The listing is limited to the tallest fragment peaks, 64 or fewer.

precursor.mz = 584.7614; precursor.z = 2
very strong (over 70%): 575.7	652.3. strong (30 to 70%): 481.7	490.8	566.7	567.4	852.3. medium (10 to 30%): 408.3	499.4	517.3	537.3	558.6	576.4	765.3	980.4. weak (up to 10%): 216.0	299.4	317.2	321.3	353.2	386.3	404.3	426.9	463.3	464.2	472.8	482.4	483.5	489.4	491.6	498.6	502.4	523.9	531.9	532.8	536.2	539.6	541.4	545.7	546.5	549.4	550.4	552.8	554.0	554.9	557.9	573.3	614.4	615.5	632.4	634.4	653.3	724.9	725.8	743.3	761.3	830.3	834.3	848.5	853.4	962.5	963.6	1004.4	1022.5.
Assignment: STQSIDESC[Propionamide]K - 0.90
Modifications: propionamide on C9 | Calculated monoisotopic mass: 1167.5078 Da | Explained intensity: 66% | Bond coverage: 9 of 9 | Precursor neutral mass: 1167.508 Da
Marked peaks: b3 (317.2) | y2 (321.3) | b4-H2O (386.3) | b4 (404.3) | y3 (408.3) | a5 (489.4) | y8^2 (490.8) | b5-H2O (499.4) | b5 (517.3) | y4 (537.3) | y9^2 (541.4) | p-H2O^2 (575.7) | b6 (632.4) | y5-H2O (634.4) | y5 (652.3) | y5 iso1 (653.3) | b7-H2O (743.3) | b7 (761.3) | y6 (765.3) | b8 (848.5) | y7 (852.3) | y7 iso1 (853.4) | y8 (980.4) | b9-H2O (1004.4) | b9 (1022.5)

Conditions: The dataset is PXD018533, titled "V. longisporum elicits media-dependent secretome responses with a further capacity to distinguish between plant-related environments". Species: Verticillium longisporum. Sample details: strain: Vl43; material: culture supernatant (exoproteome); medium: simulated xylem medium; time: 4 days in test medium after 4 days pre-culture. Enzyme: trypsin. Setup: LTQ Orbitrap Velos, CID. The fragment scans are low resolution (about ±0.5 m/z).